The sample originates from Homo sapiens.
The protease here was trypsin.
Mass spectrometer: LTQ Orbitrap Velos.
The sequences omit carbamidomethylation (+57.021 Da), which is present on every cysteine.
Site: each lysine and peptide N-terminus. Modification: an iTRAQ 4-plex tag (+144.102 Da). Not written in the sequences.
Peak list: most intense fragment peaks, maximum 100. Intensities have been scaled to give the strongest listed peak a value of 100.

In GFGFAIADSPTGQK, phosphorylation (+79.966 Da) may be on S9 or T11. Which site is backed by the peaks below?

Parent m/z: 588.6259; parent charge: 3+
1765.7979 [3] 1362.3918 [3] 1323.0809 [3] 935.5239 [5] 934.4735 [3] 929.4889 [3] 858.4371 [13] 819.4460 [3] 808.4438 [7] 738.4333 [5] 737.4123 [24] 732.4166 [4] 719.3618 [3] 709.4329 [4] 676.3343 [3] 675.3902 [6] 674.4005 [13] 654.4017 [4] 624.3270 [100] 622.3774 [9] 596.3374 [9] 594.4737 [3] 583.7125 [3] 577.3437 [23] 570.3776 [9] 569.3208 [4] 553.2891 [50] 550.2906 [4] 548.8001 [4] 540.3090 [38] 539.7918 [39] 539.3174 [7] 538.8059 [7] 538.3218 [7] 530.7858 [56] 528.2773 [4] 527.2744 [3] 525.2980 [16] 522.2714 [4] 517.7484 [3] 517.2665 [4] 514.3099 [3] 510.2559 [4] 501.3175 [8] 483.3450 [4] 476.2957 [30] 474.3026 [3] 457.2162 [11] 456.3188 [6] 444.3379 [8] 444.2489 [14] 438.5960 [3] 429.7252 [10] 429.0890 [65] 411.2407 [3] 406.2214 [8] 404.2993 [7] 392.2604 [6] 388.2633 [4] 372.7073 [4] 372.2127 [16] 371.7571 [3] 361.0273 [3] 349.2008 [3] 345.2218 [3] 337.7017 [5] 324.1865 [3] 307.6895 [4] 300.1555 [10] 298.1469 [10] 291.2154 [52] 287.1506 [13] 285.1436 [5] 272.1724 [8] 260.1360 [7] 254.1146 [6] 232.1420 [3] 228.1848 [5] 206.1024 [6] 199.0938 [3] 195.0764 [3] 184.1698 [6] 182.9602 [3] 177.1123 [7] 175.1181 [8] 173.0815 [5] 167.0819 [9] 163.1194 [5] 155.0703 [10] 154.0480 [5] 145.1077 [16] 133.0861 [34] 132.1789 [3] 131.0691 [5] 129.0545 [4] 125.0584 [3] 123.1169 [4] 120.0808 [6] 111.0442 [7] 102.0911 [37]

Site: S9. Peptide: GFGFAIADS(+79.97)PTGQK. Looking at y5^2 at 337.7017, y4 at 577.3437 and y5 at 674.4005, the match is with S9, not with T11.

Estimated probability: 99%
Identified fragments: y1 (291.2154), y3 (476.2957), y4 (577.3437), y5 (674.4005), y5^2 (337.7017), b2 (349.2008), b3 (406.2214), b4 (553.2891), b5 (624.3270), b6 (737.4123), b7 (808.4438), y6-H3PO4^2 (372.2127), y7-H3PO4 (858.4371), y7-H3PO4^2 (429.7252), y8-H3PO4 (929.4889), a4 (525.2980), a5 (596.3374), int IAD (300.1555), immonium F (120.0808), cleaved tag (145.1077)